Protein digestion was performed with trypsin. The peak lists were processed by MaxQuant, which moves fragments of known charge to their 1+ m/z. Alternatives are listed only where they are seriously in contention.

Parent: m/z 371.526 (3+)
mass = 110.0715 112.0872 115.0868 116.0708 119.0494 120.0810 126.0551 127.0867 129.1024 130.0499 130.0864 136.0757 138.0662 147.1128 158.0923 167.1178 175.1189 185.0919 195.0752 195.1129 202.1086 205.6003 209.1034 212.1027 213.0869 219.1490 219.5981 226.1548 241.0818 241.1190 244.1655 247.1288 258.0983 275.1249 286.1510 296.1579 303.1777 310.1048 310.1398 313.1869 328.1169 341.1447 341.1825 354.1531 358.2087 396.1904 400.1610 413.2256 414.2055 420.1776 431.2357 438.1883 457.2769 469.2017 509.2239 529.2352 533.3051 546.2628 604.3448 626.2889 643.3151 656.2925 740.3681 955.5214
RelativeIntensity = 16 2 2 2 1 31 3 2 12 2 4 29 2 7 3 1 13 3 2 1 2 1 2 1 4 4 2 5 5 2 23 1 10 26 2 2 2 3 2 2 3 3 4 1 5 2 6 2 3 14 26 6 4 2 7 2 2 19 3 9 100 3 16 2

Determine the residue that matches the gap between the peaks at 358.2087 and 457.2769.
Gap 99.0682: valine (V), residue mass 99.0684.

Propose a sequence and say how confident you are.
HHYAFVNPK, probability 0.99

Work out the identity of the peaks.
110.07 [imm. H], 120.08 [imm. F], 129.10 [y(1)-H2O], 130.09 [y(1)-NH3], 136.08 [imm. Y], 138.07 [b(2)²⁺], 147.11 [y(1)], 219.60 [b(3)²⁺], 226.15 [y(2)-H2O], 244.17 [y(2)], 247.13 [a(2)], 275.12 [b(2)], 341.18 [y(3)-NH3], 358.21 [y(3)], 420.18 [b(3)-H2O], 438.19 [b(3)], 457.28 [y(4)], 509.22 [b(4)], 604.34 [y(5)], 656.29 [b(5)]

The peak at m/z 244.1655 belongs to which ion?
m/z 244.1655 represents y(2), namely the last 2 residues (PK), charge 1+.